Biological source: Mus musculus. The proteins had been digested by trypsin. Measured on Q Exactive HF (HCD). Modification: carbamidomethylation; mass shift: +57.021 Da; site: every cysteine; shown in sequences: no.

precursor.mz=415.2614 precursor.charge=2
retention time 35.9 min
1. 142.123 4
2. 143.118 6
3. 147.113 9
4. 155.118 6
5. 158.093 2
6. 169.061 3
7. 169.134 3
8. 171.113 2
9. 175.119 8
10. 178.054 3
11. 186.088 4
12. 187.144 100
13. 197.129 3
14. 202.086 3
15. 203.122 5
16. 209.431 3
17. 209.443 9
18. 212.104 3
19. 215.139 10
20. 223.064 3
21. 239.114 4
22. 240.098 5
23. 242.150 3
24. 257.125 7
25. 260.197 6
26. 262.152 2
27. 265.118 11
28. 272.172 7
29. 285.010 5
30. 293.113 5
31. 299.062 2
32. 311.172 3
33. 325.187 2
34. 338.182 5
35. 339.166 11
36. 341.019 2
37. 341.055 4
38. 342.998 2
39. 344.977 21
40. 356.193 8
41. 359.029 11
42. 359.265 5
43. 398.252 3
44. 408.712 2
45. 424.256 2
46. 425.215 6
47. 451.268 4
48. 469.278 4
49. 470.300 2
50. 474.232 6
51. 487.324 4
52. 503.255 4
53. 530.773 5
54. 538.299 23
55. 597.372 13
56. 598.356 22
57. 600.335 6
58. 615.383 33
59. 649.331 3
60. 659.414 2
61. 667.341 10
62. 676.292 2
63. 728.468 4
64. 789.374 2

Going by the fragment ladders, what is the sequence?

The uncharged mass of the precursor at m/z 415.2614 (2+) is 828.508 Da.

Starting from water plus a proton (19.018), the y series reads from the C-terminus:
y1 147.113: +128.095 = K
y2 260.197: +113.084 = L/I
y3 359.265: +99.068 = V
y4 487.324: +128.059 = Q
y5 615.383: +128.059 = Q
y6 728.468: +113.085 = L/I
What remains between the final y ion and the whole peptide (MH+)? 101.05 = T

The peptide comes out as TIQQVIK, calculated mass 828.507 Da. The mass differences alone cannot distinguish L from I.

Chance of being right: 99%
Matched peaks:
147.113,y1
260.197,y2
359.265,y3
487.324,y4
615.383,y5
728.468,y6
215.139,b2
470.300,y4-NH3
598.356,y5-NH3
197.129,b2-H2O
325.187,b3-H2O
187.144,a2
242.150,internal IQ
257.125,internal QQ
356.193,internal QQV
469.278,internal IQQV